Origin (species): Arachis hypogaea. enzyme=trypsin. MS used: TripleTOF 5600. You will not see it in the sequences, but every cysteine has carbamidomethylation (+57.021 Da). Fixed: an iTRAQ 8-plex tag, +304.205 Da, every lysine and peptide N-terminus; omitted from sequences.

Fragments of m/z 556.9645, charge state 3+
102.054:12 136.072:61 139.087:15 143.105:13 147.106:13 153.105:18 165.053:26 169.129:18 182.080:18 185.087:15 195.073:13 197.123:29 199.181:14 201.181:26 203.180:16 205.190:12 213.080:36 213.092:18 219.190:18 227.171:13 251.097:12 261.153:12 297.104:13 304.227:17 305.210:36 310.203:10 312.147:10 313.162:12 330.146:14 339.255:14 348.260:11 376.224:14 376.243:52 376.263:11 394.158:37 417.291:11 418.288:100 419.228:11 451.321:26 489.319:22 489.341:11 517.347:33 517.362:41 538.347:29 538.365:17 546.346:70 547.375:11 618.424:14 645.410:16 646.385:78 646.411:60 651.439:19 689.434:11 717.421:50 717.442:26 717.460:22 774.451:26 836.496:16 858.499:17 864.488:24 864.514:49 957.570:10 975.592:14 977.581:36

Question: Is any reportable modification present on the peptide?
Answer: No, none.

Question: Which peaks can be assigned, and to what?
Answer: y1 182.080, y2 297.104, y3 394.158, b1 418.288, b2 517.362, b3 646.411, b4 717.442, b5 864.514, b6 977.581, a3 618.424, immonium E 102.054, immonium Y 136.072, intact tag 305.210

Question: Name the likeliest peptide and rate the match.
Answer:
1. LVEAFLLANPDY [confident, 99%]

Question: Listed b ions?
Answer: b1, b2, b3, b4, b5 and b6.

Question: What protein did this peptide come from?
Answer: Bet v I/Major latex protein domain-containing protein (Ahy_Scaffold6g108207, A0A444WPL4), residues 146 to 157.

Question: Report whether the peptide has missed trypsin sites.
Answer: No missed sites.

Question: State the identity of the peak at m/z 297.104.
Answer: At m/z 297.104: y2, corresponding to the last 2 residues (DY), charge 1+.